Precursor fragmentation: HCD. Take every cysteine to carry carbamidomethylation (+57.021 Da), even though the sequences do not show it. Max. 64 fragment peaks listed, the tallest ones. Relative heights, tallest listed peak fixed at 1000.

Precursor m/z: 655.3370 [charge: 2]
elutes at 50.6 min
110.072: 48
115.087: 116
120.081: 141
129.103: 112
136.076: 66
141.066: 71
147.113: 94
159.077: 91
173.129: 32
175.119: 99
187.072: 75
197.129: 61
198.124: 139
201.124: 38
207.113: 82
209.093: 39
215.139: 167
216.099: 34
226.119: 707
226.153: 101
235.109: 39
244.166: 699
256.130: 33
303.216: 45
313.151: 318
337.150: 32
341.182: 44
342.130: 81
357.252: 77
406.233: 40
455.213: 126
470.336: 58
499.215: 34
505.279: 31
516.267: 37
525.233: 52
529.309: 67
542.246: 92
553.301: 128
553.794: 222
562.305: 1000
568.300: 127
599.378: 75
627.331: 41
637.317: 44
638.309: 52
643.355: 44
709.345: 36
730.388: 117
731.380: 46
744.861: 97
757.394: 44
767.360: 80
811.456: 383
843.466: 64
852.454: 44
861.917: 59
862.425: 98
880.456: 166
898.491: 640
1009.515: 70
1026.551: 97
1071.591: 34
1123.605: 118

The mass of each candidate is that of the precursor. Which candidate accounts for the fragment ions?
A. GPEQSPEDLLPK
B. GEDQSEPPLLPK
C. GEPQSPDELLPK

Chosen: C (GEPQSPDELLPK). Matched b and y ions stand at 9 for A, 7 for B and 13 for C.

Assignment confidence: almost certain, 99%
Fragment ions: 562.305 is y10++, 226.119 is internal-PQ, 244.166 is y2, 898.491 is y8, 811.456 is y7, 313.151 is internal-PQS, 553.794 is y10-NH3++, 198.124 is internal-PQ-CO, 553.301 is y10-H2O++, 568.300 is internal-PDELL, 455.213 is internal-PDEL, 1123.605 is y10, 129.103 is y1-H2O, 1026.551 is y9, 147.113 is y1, 159.077 is a2, 342.130 is internal-PDE, 357.252 is y3, 599.378 is y5, 187.072 is b2, 1009.515 is y9-NH3, 470.336 is y4, 525.233 is internal-PQSPD, 406.233 is y7++, 216.099 is internal-QS, 499.215 is b5, 256.130 is a3